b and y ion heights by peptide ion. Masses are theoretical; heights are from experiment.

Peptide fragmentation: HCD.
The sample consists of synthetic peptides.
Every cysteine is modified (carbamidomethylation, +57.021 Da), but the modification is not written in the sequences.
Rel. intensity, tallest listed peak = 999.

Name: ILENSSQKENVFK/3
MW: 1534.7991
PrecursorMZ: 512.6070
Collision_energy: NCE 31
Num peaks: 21
147.113 169 y1
197.128 19 y3++
227.175 204 b2
294.181 192 y2
356.218 7 b3
393.250 26 y3
490.264 34 y8++
507.293 50 y4
533.780 107 y9++
572.286 23 b10++
590.801 282 y10++
621.820 10 b11++
636.335 76 y5
655.323 999 y11++
695.354 18 b12++
711.865 954 y12++
764.430 53 y6
892.489 21 y7
979.521 53 y8
1066.553 41 y9
1180.596 24 y10

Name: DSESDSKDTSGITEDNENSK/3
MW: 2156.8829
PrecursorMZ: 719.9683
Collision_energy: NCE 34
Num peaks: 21
147.113 115 y1
203.066 242 b2
234.145 156 y2
332.109 108 b3
348.188 226 y3
419.141 71 b4
468.699 108 y8++
477.230 113 y4
591.273 235 y5
662.281 78 b13++
706.300 637 y6
835.343 483 y7
864.322 95 b8
913.898 76 y17++
936.391 999 y8
965.369 77 b9
978.419 60 y18++
1052.401 51 b10
1106.496 90 y10
1109.423 286 b11
1193.528 48 y11

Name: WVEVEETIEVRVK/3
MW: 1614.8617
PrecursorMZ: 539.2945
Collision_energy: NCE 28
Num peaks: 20
147.113 60 y1
286.155 133 b2
315.700 16 y5++
372.242 22 y6++
402.282 20 y3
415.198 15 b3
422.766 18 y7++
487.287 41 y8++
501.351 87 y4
551.809 122 y9++
601.343 236 y10++
630.393 236 y5
665.864 999 y11++
715.398 494 y12++
735.385 15 b12++
743.477 86 y6
844.525 78 y7
973.568 60 y8
1102.610 67 y9
1201.679 14 y10

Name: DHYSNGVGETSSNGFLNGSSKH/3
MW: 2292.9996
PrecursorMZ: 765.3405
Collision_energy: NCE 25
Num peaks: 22
156.077 948 y1
253.093 999 b2
371.204 102 y3
416.156 446 b3
445.230 113 y8++
480.196 150 b9++
503.188 88 b4
515.257 149 y5
530.720 120 b10++
617.794 163 y12++
629.300 361 y6
668.318 157 y13++
703.284 180 b14++
742.384 458 y7
761.350 285 y15++
773.321 438 b7
839.395 183 y17++
896.416 151 y18++
939.932 503 y19++
946.474 275 y9
959.385 195 b9
1021.464 914 y20++

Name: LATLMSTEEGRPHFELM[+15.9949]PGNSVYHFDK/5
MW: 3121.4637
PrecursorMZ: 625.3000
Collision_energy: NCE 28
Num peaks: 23
147.113 248 y1
185.128 999 b2
286.176 238 b3
355.169 185 y5++
388.521 56 y10+++
409.208 142 y3
448.219 116 y7++
505.241 66 y8++
546.267 303 y4
582.278 838 y10++
604.970 76 b16+++
645.302 57 y16+++
655.795 113 y11++
709.330 587 y5
712.337 69 y12++
759.357 83 y19+++
802.371 148 y20+++
808.399 179 y6
865.064 363 y22+++
895.431 206 y7
908.744 425 y23+++
1009.474 197 y8
1163.548 196 y10

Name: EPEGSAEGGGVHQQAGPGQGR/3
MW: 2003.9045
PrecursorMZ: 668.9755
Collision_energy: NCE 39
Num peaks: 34
175.119 141 y1
227.103 999 b2
232.140 202 y2
286.151 34 y6++
356.145 320 b3
360.199 51 y3
413.167 111 b4
417.220 75 y4
500.199 33 b5
514.273 404 y5
518.258 446 y10++
571.295 689 y6
596.302 27 y12++
618.268 32 b13++
624.813 122 y13++
642.332 709 y7
653.324 357 y14++
682.297 43 b14++
717.845 138 y15++
753.364 388 y16++
757.300 27 b8
770.390 673 y8
796.880 132 y17++
825.391 220 y18++
871.343 50 b10
889.912 190 y19++
898.449 787 y9
970.411 37 b11
1035.508 503 y10
1134.576 30 y11
1191.598 79 y12
1248.619 107 y13
1305.641 248 y14
1434.683 85 y15

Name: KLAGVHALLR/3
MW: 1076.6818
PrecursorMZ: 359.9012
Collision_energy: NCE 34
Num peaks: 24
175.119 399 y1
201.147 2 y3++
242.186 14 b2
288.203 131 y2
303.690 58 b6++
305.195 999 y5++
313.223 83 b3
339.208 18 b7++
354.729 93 y6++
370.245 19 b4
383.240 206 y7++
395.750 4 b8++
401.287 310 y3
418.759 437 y8++
452.292 79 b9++
469.313 79 b5
472.324 823 y4
475.301 123 y9++
606.372 6 b6
609.383 362 y5
677.409 3 b7
708.452 24 y6
765.473 142 y7
836.510 70 y8

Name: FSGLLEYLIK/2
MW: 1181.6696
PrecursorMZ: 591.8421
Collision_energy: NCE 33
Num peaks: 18
147.113 219 y1
235.108 499 b2
260.197 203 y2
292.129 275 b3
373.281 170 y3
389.739 25 y6++
405.213 85 b4
446.281 15 y7++
518.297 25 b5
518.308 25 y9++
536.344 295 y4
665.387 432 y5
778.471 875 y6
810.403 18 b7
891.555 172 y7
923.487 14 b8
948.576 999 y8
1035.609 706 y9

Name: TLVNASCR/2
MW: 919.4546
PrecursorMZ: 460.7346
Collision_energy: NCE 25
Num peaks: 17
175.119 16 y1
215.139 999 b2
247.113 1 y4++
304.134 12 y5++
314.207 142 b3
335.150 25 y2
353.669 224 y6++
410.211 37 y7++
422.182 163 y3
428.250 22 b4
493.219 192 y4
499.287 22 b5
586.320 2 b6
607.262 668 y5
706.330 841 y6
746.350 1 b7
819.414 14 y7